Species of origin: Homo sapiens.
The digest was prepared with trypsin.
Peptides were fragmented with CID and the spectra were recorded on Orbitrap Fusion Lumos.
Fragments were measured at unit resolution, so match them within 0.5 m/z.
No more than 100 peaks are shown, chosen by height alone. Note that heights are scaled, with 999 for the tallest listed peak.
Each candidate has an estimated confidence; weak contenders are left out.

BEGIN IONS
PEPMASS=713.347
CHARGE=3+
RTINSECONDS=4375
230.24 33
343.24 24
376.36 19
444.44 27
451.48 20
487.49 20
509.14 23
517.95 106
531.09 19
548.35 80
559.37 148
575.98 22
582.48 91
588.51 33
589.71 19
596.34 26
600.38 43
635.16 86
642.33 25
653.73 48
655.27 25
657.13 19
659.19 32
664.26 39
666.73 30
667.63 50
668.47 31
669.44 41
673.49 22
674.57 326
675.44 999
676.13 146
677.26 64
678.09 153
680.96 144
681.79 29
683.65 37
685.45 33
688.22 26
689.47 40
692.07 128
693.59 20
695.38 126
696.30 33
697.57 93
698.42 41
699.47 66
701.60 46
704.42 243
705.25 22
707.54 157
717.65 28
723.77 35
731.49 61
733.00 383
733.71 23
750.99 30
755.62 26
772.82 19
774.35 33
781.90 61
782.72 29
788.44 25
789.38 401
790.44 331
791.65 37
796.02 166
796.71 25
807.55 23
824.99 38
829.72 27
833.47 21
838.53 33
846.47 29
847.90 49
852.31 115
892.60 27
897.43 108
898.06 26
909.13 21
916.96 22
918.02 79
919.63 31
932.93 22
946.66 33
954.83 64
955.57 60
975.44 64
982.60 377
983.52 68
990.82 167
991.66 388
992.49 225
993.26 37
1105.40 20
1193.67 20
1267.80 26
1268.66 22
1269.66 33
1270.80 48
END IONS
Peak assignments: 548.35 is y4; 517.95 is y6++ +K[TMT6plex]E; 582.48 is y7++ +E; 675.44 is y9++ +GE; 733.00 is y10++ +D; 897.43 is y13++ +VDD; 444.44 is b2 +[TMT6plex]-DV; 559.37 is b3 +D; 674.57 is b4 +D; 789.38 is b5 +D; 846.47 is b6 +G; 975.44 is b7 +E; 796.02 is b10++ +EK[TMT6plex]E; 852.31 is b11++ +L; 918.02 is b12++ +M; 982.60 is b13++ +E; 707.54 is prec-H2O+++
Top hit: [TMT6plex]-DVDDDGEEK[TMT6plex]ELMER (secure)
Mods: a TMT 6/10/11-plex tag on the N-terminus and a TMT 6/10/11-plex tag on K9
Molecular formula: C82[13C]8H146N20[15N]2O35S
Theoretical neutral mass: 2137.0251 Da
Explained intensity: 45%
Backbone bonds with an ion: 12 of 13
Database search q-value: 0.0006
Species: Homo sapiens
Neutral mass: 2137.019 Da
Residues the ladder does not order: K9-E10